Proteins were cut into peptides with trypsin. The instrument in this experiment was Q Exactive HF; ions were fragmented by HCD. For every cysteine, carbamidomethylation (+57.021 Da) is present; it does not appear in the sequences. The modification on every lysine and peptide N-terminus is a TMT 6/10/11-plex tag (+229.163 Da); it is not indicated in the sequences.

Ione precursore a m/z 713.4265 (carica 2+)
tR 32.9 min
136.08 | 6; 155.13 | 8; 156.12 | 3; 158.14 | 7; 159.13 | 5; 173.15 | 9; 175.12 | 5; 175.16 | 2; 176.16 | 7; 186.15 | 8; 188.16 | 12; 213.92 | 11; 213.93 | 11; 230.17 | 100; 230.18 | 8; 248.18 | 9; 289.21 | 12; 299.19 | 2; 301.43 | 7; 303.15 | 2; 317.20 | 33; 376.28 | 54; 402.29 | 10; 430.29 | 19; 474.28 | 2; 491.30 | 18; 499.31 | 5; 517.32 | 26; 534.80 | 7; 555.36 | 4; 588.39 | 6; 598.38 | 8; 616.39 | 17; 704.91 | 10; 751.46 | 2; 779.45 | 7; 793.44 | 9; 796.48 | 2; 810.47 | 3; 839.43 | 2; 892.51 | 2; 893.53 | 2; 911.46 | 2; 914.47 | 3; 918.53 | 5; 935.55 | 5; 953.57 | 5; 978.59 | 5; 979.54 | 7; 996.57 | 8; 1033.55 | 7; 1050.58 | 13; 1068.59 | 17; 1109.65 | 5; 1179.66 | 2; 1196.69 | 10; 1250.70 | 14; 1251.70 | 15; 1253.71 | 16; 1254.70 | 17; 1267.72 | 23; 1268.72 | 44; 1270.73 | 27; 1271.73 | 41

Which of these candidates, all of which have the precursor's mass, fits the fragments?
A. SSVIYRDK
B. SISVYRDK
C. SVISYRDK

B

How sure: confident, 99%
Marked peaks:
ion	m/z
imm Y	136.08
intact tag	230.17
a1	289.21
b1	317.20
y1	376.28
a2	402.29
b2	430.29
y2-NH3	474.28
y2	491.30
b3-H2O	499.31
b3	517.32
a4	588.39
b4-H2O	598.38
b4	616.39
p-NH3²⁺	704.91
a5	751.46
b5	779.45
y4-NH3	793.44
y4	810.47
y5-NH3	892.51
b6-NH3	918.53
b6	935.55
y6-NH3	979.54
y6	996.57
b7-NH3	1033.55
b7	1050.58
y7	1109.65